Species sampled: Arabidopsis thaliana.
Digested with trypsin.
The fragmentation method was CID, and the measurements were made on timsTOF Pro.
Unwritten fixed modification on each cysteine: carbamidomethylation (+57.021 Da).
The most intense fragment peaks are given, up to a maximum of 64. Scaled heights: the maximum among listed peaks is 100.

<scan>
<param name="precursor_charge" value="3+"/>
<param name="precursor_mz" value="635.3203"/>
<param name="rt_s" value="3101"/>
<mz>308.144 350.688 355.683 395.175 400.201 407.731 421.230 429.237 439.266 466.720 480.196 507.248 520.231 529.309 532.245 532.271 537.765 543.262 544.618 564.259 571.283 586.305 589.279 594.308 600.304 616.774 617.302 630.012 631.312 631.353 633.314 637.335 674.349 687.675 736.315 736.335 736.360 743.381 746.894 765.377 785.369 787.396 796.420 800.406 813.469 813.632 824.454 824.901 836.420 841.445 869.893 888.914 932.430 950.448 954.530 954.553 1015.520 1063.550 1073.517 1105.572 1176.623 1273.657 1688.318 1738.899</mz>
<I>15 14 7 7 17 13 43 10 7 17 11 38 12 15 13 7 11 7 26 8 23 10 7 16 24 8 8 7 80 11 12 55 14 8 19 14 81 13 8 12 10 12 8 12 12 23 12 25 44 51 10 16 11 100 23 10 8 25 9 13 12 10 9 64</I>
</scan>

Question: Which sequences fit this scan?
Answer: SSKDNVPLIDVTQHGFF
Est. probability: 99%

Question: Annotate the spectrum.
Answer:
355.683 → b7-H2O²⁺
421.230 → b8²⁺
429.237 → int. IDVT
466.720 → y8-H2O²⁺
507.248 → y4
532.245 → b5
532.271 → y9²⁺
631.312 → b6
637.335 → y11²⁺
736.335 → y6
787.396 → b15-H2O²⁺
796.420 → b15²⁺
841.445 → b8
932.430 → y8-H2O
950.448 → y8
954.530 → b9
1063.550 → y9
1176.623 → y10
1273.657 → y11
1738.899 → b16